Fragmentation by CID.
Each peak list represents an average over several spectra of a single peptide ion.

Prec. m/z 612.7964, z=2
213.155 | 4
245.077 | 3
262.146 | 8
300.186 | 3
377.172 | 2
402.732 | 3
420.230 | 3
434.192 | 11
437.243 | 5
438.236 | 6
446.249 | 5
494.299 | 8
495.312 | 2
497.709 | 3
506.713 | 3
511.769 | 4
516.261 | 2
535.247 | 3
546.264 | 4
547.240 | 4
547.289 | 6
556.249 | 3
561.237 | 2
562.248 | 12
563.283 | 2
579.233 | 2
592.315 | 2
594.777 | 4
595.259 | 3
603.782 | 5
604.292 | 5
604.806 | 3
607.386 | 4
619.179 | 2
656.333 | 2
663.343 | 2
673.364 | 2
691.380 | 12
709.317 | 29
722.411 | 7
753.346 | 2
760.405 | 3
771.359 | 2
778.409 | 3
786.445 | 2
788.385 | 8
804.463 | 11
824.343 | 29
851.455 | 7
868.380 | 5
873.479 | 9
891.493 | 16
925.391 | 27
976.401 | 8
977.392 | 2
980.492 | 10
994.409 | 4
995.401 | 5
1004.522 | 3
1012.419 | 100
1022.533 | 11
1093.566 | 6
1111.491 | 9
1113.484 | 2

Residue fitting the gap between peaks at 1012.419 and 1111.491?
The spacing comes out at 99.072. That corresponds to valine (V), residue mass 99.068.

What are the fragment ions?
262.146 -> y2; 377.172 -> y3; 434.192 -> y4; 562.248 -> y5; 709.317 -> y6; 824.343 -> y7; 925.391 -> y8; 1012.419 -> y9; 506.713 -> y9^2; 1111.491 -> y10; 556.249 -> y10^2; 213.155 -> b2; 300.186 -> b3; 516.261 -> b5; 994.409 -> y9-H2O; 995.401 -> y9-NH3; 497.709 -> y9-H2O^2; 547.240 -> y10-H2O^2; 603.782 -> precursor-H2O^2; 604.292 -> precursor-H2O^2 13C

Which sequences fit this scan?
LVSTDFQGDSR
Estimated probability: 99%

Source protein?
Glyceraldehyde-3-phosphate dehydrogenase 3, cytosolic (GAPC3, Q43247), residues 283 to 293.

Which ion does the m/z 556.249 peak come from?
The annotation at m/z 556.249 is y10^2, which stands for the last 10 residues (VSTDFQGDSR), charge 2+.

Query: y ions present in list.
y2, y3, y4, y5, y6, y7, y8, y9 and y10.

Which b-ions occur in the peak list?
b2, b3 and b5.